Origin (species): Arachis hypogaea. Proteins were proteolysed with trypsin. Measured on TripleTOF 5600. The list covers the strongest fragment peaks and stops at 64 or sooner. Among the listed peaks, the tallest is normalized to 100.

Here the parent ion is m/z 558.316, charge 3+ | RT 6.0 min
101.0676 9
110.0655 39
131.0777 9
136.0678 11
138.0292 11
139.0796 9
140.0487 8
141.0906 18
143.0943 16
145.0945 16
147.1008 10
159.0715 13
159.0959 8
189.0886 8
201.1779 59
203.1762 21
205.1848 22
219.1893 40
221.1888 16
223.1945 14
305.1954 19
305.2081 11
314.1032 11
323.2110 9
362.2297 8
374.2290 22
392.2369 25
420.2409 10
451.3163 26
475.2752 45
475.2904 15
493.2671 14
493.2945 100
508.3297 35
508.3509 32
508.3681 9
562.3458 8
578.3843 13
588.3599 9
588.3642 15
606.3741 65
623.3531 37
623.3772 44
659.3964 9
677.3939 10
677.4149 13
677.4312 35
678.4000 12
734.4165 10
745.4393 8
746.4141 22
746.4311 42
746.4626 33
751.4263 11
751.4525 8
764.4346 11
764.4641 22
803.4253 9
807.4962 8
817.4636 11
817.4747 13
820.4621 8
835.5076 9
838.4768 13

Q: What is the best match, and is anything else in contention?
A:
- [iTRAQ8plex]-STIASASQDGK[iTRAQ8plex], very strong, 99%

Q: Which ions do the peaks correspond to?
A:
| m/z | ion |
|---|---|
| 451.3163 | y1 |
| 508.3297 | y2 |
| 623.3772 | y3 |
| 751.4263 | y4 |
| 392.2369 | b1 |
| 493.2945 | b2 |
| 606.3741 | b3 |
| 677.4149 | b4 |
| 764.4346 | b5 |
| 820.4621 | y5-H2O |
| 475.2752 | b2-H2O |
| 588.3642 | b3-H2O |
| 659.3964 | b4-H2O |
| 746.4311 | b5-H2O |
| 817.4747 | b6-H2O |
| 578.3843 | a3 |